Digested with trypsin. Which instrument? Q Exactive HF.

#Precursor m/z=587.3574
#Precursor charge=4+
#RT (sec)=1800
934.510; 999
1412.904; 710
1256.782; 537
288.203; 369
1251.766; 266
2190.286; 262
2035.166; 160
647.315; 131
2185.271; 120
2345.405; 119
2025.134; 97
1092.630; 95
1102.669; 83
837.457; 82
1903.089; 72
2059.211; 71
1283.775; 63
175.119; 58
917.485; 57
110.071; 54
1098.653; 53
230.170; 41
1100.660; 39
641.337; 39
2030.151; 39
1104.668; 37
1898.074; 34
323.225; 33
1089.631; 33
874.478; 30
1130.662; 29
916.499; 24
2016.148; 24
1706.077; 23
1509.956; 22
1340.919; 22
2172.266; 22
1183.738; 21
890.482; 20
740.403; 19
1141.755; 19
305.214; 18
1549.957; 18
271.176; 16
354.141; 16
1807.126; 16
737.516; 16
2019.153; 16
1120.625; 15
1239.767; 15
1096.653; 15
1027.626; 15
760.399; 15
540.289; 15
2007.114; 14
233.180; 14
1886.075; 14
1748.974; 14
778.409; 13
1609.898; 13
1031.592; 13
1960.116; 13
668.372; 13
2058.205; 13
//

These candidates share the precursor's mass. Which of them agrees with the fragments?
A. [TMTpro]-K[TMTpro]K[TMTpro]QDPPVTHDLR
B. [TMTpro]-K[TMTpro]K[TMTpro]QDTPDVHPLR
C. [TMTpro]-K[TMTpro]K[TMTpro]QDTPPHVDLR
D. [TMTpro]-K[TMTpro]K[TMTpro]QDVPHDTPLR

Option A. b and y ions with a match: 14 for A, 8 for B, 8 for C and 8 for D.

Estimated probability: 99%
Fragment annotation:
H immonium 110.07
y1 175.12
y2-NH3 271.18
y2 288.20
whole tag 305.21
THD internal 354.14
y4 540.29
y5 641.34
PPVTHD internal 647.32
b1 737.52
y6 740.40
y7 837.46
y8-H2O 916.50
y8-NH3 917.49
y8 934.51
b4 1412.90
b5 1509.96
y11 1609.90
b7 1706.08
b8 1807.13
b10 2059.21